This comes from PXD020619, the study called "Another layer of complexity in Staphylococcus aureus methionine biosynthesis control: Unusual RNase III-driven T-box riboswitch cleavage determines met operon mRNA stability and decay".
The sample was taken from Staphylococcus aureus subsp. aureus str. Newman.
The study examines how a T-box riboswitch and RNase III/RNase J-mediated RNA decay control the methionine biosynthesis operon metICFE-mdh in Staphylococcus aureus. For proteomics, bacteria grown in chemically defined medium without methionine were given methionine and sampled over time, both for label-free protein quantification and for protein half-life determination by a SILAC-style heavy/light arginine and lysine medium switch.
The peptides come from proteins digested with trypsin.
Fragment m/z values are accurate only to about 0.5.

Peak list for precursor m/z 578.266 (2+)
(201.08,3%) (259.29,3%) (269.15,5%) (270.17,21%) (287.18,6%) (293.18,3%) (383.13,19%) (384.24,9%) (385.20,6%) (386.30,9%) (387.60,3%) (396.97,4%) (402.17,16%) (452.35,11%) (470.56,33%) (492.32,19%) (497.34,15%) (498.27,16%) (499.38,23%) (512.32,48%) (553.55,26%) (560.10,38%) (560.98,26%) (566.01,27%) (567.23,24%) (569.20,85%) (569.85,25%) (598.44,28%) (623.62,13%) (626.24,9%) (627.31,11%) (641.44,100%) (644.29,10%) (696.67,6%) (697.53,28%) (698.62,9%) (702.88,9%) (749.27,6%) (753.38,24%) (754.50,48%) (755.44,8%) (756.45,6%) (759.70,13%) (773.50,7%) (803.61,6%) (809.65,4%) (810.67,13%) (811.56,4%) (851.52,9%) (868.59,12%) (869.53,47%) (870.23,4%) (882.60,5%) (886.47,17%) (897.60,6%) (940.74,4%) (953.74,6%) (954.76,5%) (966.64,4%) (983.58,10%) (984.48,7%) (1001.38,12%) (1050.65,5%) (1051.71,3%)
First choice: DGNDLEEIDK(+8)
ID confidence: 0.99
Calculated mass: 1154.5183 Da; Matched intensity: 49%; Bond coverage: 8 of 9; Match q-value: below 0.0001; Source protein: Transketolase (tkt, P66962); Position in protein: 218-227; Measured neutral mass: 1154.517 Da
Peak labels:
(201.08,3%) [unknown] (259.29,3%) [a3] (269.15,5%) [b3-H2O] (270.17,21%) [y2 or b3-NH3] (287.18,6%) [b3] (293.18,3%) [unknown] (383.13,19%) [unknown] (384.24,9%) [unknown] (385.20,6%) [unknown] (386.30,9%) [unknown] (387.60,3%) [unknown] (396.97,4%) [unknown] (402.17,16%) [b4] (452.35,11%) [unknown] (470.56,33%) [unknown] (492.32,19%) [y8(2+)] (497.34,15%) [b5-H2O] (498.27,16%) [b5-NH3] (499.38,23%) [unknown] (512.32,48%) [y4] (553.55,26%) [unknown] (560.10,38%) [unknown] (560.98,26%) [unknown] (566.01,27%) [unknown] (567.23,24%) [unknown] (569.20,85%) [precursor-H2O(2+)] (569.85,25%) [unknown] (598.44,28%) [unknown] (623.62,13%) [unknown] (626.24,9%) [b6-H2O] (627.31,11%) [b6-NH3] (641.44,100%) [y5] (644.29,10%) [b6] (696.67,6%) [unknown] (697.53,28%) [unknown] (698.62,9%) [unknown] (702.88,9%) [unknown] (749.27,6%) [unknown] (753.38,24%) [unknown] (754.50,48%) [y6] (755.44,8%) [unknown] (756.45,6%) [unknown] (759.70,13%) [unknown] (773.50,7%) [b7] (803.61,6%) [unknown] (809.65,4%) [unknown] (810.67,13%) [unknown] (811.56,4%) [unknown] (851.52,9%) [y7-H2O] (868.59,12%) [unknown] (869.53,47%) [y7] (870.23,4%) [unknown] (882.60,5%) [unknown] (886.47,17%) [b8] (897.60,6%) [unknown] (940.74,4%) [unknown] (953.74,6%) [unknown] (954.76,5%) [unknown] (966.64,4%) [unknown] (983.58,10%) [y8] (984.48,7%) [unknown] (1001.38,12%) [b9] (1050.65,5%) [unknown] (1051.71,3%) [unknown]